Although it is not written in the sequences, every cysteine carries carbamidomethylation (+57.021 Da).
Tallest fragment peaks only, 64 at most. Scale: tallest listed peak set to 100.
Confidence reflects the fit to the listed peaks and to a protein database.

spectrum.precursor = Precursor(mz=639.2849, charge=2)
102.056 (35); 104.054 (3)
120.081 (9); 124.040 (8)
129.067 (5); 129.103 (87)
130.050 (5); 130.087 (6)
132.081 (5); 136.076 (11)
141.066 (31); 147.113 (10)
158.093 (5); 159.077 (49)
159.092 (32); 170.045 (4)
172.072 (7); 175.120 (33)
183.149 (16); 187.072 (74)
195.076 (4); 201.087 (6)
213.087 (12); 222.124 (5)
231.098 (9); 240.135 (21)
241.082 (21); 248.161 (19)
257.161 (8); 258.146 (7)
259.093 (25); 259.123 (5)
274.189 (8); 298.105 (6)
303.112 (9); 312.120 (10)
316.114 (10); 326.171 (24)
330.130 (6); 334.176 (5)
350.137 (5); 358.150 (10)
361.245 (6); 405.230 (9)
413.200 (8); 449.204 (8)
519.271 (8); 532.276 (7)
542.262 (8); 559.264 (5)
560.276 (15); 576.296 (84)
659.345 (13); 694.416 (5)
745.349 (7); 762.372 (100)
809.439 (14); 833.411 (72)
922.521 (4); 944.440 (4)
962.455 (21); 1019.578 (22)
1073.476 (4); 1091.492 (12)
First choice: GEEEAWGNMVR
Estimated probability: 0.99
Mods: none | Chemical formula: C53H80N16O19S | Calculated monoisotopic mass: 1276.5506 Da | Precursor error: +3.6 ppm | Share of listed intensity explained: 63% | Cleavages seen: 9 of 10
Fragment matches:
| m/z | ion |
|---|---|
| 102.056 | E immonium |
| 104.054 | M immonium |
| 158.093 | y1-NH3 |
| 159.077 | a2 |
| 159.092 | W immonium |
| 172.072 | int GN |
| 175.120 | y1 |
| 187.072 | b2 |
| 201.087 | int EA |
| 231.098 | int EE-CO |
| 241.082 | int EE-H2O |
| 257.161 | y2-NH3 |
| 259.093 | int EE |
| 274.189 | y2 |
| 298.105 | b3-H2O |
| 303.112 | int GNM |
| 312.120 | int EEA-H2O |
| 316.114 | b3 |
| 330.130 | int EEA |
| 358.150 | int WGN |
| 405.230 | y3 |
| 519.271 | y4 |
| 559.264 | y5-NH3 |
| 576.296 | y5 |
| 745.349 | y6-NH3 |
| 762.372 | y6 |
| 833.411 | y7 |
| 944.440 | y8-H2O |
| 962.455 | y8 |
| 1073.476 | y9-H2O |
| 1091.492 | y9 |
Looks chimeric with: KEPLDSFVITK/2 at m/z 638.86, with y1 147.113, y2 248.161, b2 258.146, y3 361.245, y6 694.416, y7 809.439, y8 922.521, y9 1019.578

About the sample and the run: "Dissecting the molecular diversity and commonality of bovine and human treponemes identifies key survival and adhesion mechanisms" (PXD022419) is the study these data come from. Experimental condition: material: cell pellet. Digested with trypsin. Instrument for these spectra: Q Exactive.